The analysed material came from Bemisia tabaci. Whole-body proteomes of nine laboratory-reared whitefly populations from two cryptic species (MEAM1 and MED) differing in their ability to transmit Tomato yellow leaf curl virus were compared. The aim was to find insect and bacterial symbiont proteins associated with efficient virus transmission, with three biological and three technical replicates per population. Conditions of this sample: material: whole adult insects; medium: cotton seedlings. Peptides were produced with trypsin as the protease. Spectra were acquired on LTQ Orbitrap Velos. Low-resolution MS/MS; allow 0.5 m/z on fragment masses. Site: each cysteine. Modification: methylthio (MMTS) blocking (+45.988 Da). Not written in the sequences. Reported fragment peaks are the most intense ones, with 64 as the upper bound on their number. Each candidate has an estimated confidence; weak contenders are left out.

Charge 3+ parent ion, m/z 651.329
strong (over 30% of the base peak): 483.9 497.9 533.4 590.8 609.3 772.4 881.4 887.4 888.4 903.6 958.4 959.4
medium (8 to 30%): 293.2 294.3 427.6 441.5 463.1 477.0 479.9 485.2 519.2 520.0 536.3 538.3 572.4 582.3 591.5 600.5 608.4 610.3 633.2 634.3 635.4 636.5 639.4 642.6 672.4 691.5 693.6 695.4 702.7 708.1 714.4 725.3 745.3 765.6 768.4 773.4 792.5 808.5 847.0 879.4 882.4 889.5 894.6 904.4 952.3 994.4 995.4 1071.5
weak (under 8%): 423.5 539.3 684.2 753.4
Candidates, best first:
1. WDRFYLLADYADYIK: 0.90
PTMs: none
Chemical formula: C95H130N20O25
Calculated monoisotopic mass: 1950.9516 Da
Intensity explained: 58%
Protein: Alpha-1,4 glucan phosphorylase (BEMITA_LOCUS5822, A0A7S5LJY3)
Residues: 769-783
Species: Bemisia tabaci
Observed mass: 1950.965 Da
Peak assignments: 887.4 (y7+), 958.4 (y8+), 609.3 (y5+), 772.4 (y6+), 497.9 (b7++), 533.4 (b8++), 903.6 (b14++), 590.8 (b9++), 888.4 (y7+ iso1), 881.4 (b6+), 959.4 (y8+ iso1), 536.3 (y9++), 538.3 (y4+), 672.4 (b10++), 847.0 (b13++), 773.4 (y6+ iso1), 708.1 (b11++), 479.9 (y8++), 882.4 (b6+ iso1), 765.6 (b12++), 768.4 (b5+), 610.3 (y5+ iso1), 894.6 (b14-H2O++), 1071.5 (y9+), 539.3 (y4+ iso1)